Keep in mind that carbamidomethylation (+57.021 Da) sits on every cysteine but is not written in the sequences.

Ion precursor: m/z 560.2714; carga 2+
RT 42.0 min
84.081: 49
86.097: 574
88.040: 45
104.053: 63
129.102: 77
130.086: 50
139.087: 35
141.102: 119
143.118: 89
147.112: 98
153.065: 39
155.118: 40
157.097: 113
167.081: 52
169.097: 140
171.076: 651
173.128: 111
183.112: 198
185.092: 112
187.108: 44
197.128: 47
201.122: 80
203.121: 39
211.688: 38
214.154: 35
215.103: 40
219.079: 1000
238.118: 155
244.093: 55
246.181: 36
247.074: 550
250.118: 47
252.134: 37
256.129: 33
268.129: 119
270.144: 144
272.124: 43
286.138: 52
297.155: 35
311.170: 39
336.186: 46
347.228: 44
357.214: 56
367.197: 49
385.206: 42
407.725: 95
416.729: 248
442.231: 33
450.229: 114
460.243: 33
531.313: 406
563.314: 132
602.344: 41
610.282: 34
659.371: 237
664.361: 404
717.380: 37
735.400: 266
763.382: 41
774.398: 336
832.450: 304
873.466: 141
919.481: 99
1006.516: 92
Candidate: DMVDGAPSTVK
Est. probability: 99%
Lower-ranked matches: none
Mods: none
Theoretical neutral mass: 1118.5278 Da
Error: +0.4 ppm
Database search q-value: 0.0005
Assigned peaks:
84.08 → imm K-NH3
88.04 → a1+
104.05 → imm M
129.10 → y1-H2O+
130.09 → y1-NH3+
147.11 → y1+
219.08 → a2+
238.12 → int. APS-H2O
244.09 → int. DGA
246.18 → y2+
247.07 → b2+
256.13 → int. APS
268.13 → int. PST-H2O
272.12 → int. VDG
286.14 → int. PST
347.23 → y3+
385.21 → int. PSTV
531.31 → y5+
602.34 → y6+
659.37 → y7+
774.40 → y8+
873.47 → y9+

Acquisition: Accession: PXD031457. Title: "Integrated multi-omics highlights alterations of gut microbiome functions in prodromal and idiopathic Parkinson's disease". The enzyme used for digestion was trypsin. The peptides were measured on Q Exactive HF.